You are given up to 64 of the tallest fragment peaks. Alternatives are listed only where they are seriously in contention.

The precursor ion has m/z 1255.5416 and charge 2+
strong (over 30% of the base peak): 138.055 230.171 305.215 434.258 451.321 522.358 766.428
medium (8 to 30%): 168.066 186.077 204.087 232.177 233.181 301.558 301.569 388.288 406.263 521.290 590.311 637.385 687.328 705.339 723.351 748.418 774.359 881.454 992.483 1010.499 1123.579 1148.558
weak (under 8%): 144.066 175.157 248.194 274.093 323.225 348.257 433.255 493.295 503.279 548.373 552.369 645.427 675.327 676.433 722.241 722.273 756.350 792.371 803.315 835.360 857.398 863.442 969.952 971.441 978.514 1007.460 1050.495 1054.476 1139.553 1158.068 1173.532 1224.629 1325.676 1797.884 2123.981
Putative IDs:
#1 (+304.21)-ESSDS(+79.97)T(+79.97)NTTIEDEDAK(+304.21), probability 70%
#2 (+304.21)-ESS(+79.97)DST(+79.97)NTTIEDEDAK(+304.21), probability 15%
#3 (+304.21)-ESSDS(+79.97)TNT(+79.97)TIEDEDAK(+304.21), probability 5%
The peaks do not settle the modification site.
From protein: Calcium/calmodulin-dependent protein kinase type II subunit beta (Camk2b, P28652)
Protein positions: 393-408
Organism: Mus musculus
Interpreted peaks (top candidate): 305.22 whole tag; 406.26 a1; 434.26 b1; 451.32 y1; 493.30 a2; 503.28 b2-H2O; 521.29 b2; 522.36 y2; 590.31 b3-H2O; 637.39 y3; 705.34 b4-H2O; 723.35 b4; 748.42 y4-H2O; 766.43 y4; 792.37 b5-H3PO4; 863.44 y5-H2O; 881.45 y5; 992.48 y6-H2O; 1010.50 y6; 1123.58 y7; 1224.63 y8; 1325.68 y9

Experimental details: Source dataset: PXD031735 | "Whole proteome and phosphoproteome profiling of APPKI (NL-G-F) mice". The specimen is from Mus musculus. Sample details: material: brain. Digestion protease: trypsin. Instrument: Q Exactive HF; fragmentation: HCD.